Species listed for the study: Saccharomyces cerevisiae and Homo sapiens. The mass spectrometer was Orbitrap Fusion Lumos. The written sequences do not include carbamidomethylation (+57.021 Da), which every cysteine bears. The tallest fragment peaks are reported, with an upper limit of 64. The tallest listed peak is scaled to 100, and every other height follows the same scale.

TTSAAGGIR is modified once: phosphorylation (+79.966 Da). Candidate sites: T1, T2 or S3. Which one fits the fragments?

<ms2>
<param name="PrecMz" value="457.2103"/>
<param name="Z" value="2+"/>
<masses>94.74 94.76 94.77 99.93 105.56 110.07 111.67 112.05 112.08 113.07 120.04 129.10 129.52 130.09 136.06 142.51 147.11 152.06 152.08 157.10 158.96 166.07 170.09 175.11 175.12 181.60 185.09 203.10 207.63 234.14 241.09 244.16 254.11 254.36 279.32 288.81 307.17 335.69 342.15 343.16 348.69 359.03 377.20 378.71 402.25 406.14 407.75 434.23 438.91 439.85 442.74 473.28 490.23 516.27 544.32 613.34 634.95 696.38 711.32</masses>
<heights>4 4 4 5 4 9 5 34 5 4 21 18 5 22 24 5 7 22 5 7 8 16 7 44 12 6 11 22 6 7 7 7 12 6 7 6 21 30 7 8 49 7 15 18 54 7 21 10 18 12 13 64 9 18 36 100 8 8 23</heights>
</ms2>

S3, not T2, is consistent with b2 at 203.10 and y7 at 711.32. Compatible with b2 at 203.10 and y7 at 711.32: S3. Not compatible: T1. The modified site is S3, giving TTS[+79.9663]AAGGIR.

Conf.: almost certain, 99%
Explained peaks:
175.12 → y1
402.25 → y4
473.28 → y5
544.32 → y6
711.32 → y7
203.10 → b2
613.34 → y7-H3PO4
307.17 → y7-H3PO4++
185.09 → b2-H2O
343.16 → b4-H3PO4
175.11 → a2